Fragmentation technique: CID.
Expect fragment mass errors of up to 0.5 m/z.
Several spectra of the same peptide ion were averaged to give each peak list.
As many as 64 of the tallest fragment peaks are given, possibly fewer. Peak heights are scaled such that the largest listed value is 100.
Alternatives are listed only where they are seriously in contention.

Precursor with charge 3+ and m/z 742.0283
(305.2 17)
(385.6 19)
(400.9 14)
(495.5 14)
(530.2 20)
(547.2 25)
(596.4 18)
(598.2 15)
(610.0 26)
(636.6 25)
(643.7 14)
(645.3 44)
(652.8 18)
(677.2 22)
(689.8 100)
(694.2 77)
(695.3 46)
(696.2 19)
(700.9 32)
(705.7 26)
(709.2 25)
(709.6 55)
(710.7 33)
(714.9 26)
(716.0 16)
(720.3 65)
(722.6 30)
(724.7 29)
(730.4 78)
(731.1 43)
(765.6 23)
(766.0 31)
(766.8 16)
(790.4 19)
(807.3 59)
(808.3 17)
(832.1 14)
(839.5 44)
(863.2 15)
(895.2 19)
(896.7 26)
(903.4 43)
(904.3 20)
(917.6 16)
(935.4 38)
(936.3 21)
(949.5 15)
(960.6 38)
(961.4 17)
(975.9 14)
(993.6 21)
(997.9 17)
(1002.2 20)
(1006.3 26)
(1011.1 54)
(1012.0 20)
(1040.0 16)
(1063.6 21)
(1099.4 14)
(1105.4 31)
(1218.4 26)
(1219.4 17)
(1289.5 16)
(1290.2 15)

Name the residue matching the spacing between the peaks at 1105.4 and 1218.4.
Observed difference: 113.0. Matching residue: leucine or isoleucine (L/I). Residue mass: 113.1.

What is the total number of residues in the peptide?
A total of 19 residues.

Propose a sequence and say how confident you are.
LNYHFDISDIAQLM[Oxidation]QNTGK
Certainty: 99%

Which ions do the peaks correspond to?
305.2 y3
530.2 y5-NH3
547.2 y5
610.0 b10++
645.3 b11++
677.2 y6-NH3
694.2 y6
709.6 b12++
766.0 b13++
807.3 y7
808.3 y7 isotope
839.5 b14++
903.4 b7 or b15++
917.6 y16++
935.4 y8
936.3 y8 isotope
960.6 b16++
1006.3 y9
1011.1 b17++
1105.4 b9
1218.4 b10
1219.4 b10 isotope
1289.5 b11

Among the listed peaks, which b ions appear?
b9, b10, b11, b12, b13, b14, b16 and b17.